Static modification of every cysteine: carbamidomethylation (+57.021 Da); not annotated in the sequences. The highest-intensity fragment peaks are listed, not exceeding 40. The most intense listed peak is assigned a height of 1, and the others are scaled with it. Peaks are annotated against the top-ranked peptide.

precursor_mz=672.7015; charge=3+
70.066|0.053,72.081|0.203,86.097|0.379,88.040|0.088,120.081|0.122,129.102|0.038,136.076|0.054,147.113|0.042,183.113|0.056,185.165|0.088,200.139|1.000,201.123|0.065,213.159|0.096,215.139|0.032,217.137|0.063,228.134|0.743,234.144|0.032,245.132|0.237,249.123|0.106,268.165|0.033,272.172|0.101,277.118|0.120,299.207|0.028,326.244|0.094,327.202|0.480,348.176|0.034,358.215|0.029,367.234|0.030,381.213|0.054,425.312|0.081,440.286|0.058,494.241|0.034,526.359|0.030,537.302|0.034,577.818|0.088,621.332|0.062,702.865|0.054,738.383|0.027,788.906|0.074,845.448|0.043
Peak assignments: 272.172 (y2) | 577.818 (y11 2+) | 621.332 (y12 2+) | 702.865 (y13 2+) | 738.383 (y14 2+) | 788.906 (y15 2+) | 845.448 (y16 2+) | 228.134 (b2) | 327.202 (b3) | 440.286 (b4) | 200.139 (a2) | 299.207 (a3) | 185.165 (internal IV-CO) | 213.159 (internal IV) | 215.139 (internal IT) | 268.165 (internal PLG) | 326.244 (internal IVI) | 70.066 (Imm-P) | 72.081 (Imm-V) | 86.097 (Imm-L/I) | 136.076 (Imm-Y)
Call: NIVITAYSPLGNNTTGKPR (prob. 0.90)
Modified residues: none
Formula: C88H146N26O28
Calculated mass: 2015.0800 Da
Matched intensity: 75%
Bond coverage: 8 of 18
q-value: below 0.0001
Protein match: Oxidoreductase (CNAG_03983, J9VH48)
Residues: 203-221
Organism: Cryptococcus neoformans
Neutral mass: 2015.083 Da

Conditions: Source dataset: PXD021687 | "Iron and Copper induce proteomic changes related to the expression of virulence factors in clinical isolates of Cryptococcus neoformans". The sample originates from Cryptococcus neoformans VNI. Recorded for this sample: strain: clinical isolate 2807 (VNI); material: cytoplasmic protein extract of yeast cells; medium: minimal medium. Digestion enzyme: trypsin. MS/MS acquired on Q Exactive HF.